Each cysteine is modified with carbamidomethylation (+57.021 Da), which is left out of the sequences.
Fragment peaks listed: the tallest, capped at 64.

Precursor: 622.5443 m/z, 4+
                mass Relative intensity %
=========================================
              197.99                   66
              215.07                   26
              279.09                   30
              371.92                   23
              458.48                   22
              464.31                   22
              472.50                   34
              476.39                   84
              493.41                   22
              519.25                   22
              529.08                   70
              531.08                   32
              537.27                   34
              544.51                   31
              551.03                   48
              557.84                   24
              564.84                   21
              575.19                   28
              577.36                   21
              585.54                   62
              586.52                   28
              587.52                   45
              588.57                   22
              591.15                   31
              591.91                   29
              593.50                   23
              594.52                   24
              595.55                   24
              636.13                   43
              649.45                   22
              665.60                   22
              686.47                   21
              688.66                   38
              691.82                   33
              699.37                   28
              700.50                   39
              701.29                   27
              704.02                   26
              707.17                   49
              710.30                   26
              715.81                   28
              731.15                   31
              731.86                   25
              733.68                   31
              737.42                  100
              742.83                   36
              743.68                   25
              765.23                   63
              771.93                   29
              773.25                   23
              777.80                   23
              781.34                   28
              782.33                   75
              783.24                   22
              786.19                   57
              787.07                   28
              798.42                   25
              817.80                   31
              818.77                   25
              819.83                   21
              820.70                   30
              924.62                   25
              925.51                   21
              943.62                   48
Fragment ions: 279.09: b2, 371.92: y6++, 458.48: y4-H2O, 472.50: y8++, 476.39: y4, 519.25: b4-H2O, 529.08: y9++, 537.27: b4, 585.54: y10++, 636.13: y11++, 700.50: y12++, 737.42: y18+++, 773.25: b12++ or y13-H2O++, 782.33: y13++, 943.62: y8
Call: M(+15.99)MEEIM(+15.99)KYETLISNHESTIR [uncertain] / MM(+15.99)EEIM(+15.99)KYETLISNHESTIR [uncertain]

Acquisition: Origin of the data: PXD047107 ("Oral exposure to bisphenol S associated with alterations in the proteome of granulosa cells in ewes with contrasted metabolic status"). The origin of the sample is Ovis aries. The study examines how chronic oral bisphenol S exposure (0 or 50 µg/kg/day) affects the granulosa cell proteome of ewes on restricted or well-fed diets, in a 2x2 design with 4 pooled biological replicates per group. Conditions of this sample: strain: Ile-de-France; material: granulosa cells from preovulatory follicles; fraction: gel band 1. The enzyme used for digestion was trypsin. Acquisition was done on LTQ Orbitrap Velos. Expect fragment mass errors of up to 0.5 m/z.